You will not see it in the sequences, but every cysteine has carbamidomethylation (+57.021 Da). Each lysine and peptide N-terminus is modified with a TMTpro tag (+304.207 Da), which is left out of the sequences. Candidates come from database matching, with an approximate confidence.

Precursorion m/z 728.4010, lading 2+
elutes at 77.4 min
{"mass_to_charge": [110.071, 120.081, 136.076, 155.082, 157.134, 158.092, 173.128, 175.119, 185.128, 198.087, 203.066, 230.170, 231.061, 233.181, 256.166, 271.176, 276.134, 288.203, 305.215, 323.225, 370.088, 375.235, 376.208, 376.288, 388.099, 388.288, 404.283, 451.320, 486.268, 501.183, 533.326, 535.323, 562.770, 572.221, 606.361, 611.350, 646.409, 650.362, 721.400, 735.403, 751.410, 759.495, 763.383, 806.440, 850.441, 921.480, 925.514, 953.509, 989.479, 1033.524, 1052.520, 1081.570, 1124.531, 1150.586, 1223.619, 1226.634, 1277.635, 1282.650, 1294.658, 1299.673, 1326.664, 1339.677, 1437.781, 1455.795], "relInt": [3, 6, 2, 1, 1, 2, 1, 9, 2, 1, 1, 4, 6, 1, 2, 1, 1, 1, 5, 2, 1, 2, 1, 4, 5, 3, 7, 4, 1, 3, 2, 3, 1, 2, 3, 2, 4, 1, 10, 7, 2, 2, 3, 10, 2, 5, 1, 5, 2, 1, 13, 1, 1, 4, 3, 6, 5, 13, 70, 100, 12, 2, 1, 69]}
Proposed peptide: VMAEAFQSLR - 99%
Theoretical neutral mass: 1454.7876 Da | Error: -0.1 ppm | Explained intensity: 38% | From protein: Glutamate receptor 1 (Gria1, P19490) | Location: 299-308 | Taxon: Rattus norvegicus | Neutral mass: 1454.787 Da | Residues whose order the peaks leave open: none
Peak annotations: 120.081 imm(F) | 158.092 y1-NH3 | 175.119 y1 | 271.176 y2-NH3 | 288.203 y2 | 305.215 whole tag | 375.235 y3 | 376.288 a1 | 404.283 b1 | 486.268 y4-NH3 | 535.323 b2 | 606.361 b3 | 650.362 y5 | 721.400 y6 | 735.403 b4 | 806.440 b5 | 850.441 y7 | 921.480 y8 | 925.514 a6 | 953.509 b6 | 1052.520 y9 | 1081.570 b7 | 1150.586 b8-H2O | 1455.795 p

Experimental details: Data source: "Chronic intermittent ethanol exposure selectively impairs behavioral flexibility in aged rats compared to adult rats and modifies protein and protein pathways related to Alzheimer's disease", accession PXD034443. Taxon: Rattus norvegicus. Sample conditions: material: hippocampus; time: young adult (8 weeks old at start); tmt mix: ethanol gavage and water gavage rats; fraction: 11. Digestion of the proteins employed trypsin. Note that the instrument was Q Exactive HF.